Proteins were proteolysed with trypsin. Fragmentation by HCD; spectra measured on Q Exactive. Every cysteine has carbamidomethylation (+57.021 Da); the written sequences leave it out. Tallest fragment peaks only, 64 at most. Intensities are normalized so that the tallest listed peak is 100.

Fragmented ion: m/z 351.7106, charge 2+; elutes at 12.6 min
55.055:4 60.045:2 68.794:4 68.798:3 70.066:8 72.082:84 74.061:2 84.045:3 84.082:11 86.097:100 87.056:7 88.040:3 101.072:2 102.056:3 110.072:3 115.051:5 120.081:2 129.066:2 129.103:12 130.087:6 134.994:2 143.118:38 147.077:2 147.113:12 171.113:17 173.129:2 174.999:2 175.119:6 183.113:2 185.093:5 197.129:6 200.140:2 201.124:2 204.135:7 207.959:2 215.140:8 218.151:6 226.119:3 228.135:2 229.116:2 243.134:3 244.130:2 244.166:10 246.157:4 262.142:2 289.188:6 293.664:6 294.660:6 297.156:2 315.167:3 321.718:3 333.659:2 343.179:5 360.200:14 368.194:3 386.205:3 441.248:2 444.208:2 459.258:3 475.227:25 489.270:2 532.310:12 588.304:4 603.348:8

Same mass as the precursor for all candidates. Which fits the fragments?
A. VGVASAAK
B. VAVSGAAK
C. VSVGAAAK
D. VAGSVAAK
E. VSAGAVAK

Which one? D, VAGSVAAK.

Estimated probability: 99%
Fragment annotation: 60.045 = immonium S, 72.082 = immonium V, 84.082 = immonium K-NH3, 129.103 = y1-H2O, 130.087 = y1-NH3, 143.118 = a2, 147.113 = y1, 171.113 = b2, 200.140 = a3, 201.124 = y2-NH3, 218.151 = y2, 226.119 = int. GSV-H2O, 228.135 = b3, 244.130 = int. GSV, 289.188 = y3, 293.664 = y7-NH3²⁺, 297.156 = b4-H2O, 315.167 = b4, 532.310 = y6, 603.348 = y7